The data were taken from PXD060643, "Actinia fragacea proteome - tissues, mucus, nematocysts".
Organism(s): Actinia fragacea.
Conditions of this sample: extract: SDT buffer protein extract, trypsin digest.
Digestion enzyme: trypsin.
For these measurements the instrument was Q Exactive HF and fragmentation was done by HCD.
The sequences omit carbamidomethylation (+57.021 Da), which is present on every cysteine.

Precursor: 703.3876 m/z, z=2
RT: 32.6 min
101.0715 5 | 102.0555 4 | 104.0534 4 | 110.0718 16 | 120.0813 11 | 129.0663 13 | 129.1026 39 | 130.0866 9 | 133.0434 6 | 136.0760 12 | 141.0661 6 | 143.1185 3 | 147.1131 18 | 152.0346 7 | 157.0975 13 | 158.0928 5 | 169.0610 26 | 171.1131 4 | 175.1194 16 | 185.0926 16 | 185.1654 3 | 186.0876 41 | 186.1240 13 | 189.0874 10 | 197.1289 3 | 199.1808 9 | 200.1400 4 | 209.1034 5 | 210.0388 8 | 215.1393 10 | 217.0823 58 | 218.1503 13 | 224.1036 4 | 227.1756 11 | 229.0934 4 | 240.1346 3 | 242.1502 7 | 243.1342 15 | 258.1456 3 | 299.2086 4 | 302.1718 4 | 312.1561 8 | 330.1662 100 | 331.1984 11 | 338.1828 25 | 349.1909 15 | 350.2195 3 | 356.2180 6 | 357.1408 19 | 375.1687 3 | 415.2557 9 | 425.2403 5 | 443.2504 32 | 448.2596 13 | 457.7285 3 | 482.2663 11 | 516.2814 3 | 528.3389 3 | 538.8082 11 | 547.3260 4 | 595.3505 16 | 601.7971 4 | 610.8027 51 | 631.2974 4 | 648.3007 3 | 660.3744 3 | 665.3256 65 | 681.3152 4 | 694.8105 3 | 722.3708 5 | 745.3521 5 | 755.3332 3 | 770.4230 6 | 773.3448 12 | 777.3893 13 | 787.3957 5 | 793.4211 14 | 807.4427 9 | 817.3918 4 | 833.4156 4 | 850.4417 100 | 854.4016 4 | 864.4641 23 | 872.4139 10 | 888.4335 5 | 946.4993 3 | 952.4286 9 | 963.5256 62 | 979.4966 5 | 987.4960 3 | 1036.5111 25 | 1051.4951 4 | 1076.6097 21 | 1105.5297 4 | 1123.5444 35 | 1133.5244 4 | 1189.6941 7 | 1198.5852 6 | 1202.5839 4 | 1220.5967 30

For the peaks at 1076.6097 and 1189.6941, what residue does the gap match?
The step is 113.0844; leucine or isoleucine (L/I) has residue mass 113.0841 and matches it.

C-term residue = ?
R, that is, arginine.

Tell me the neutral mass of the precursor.
Multiplying (m/z − 1.00728) by 2 gives a neutral mass of 1404.761 Da.

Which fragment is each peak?
175.1194: y1 +R, 338.1828: y2 +Y, 665.3256: y5 +PTE, 793.4211: y6 +K, 850.4417: y7 +G, 963.5256: y8 +L, 482.2663: y8++, 1076.6097: y9 +L, 538.8082: y9++, 1189.6941: y10 +L, 595.3505: y10++, 217.0823: b2 +SE, 330.1662: b3 +L, 443.2504: b4 +L, 158.0928: y1-NH3, 648.3007: y5-NH3, 833.4156: y7-NH3, 946.4993: y8-NH3, 312.1561: b3-H2O, 425.2403: b4-H2O, 189.0874: a2, 302.1718: a3, 415.2557: a4, 143.1185: internal LG-CO, 171.1131: internal LG, 186.1240: internal GK, 199.1808: internal LL-CO, 215.1393: internal EL-CO, 227.1756: internal LL, 243.1342: internal EL, 299.2086: internal LGK, 356.2180: internal ELL, 102.0555: imm. E, 136.0760: imm. Y

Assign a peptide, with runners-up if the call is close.
SELLLGKPTEYR, 0.99

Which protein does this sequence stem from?
Myosin-10-like (LOC116307794, A0A6P8J216, Actinia tenebrosa), residues 294 to 305.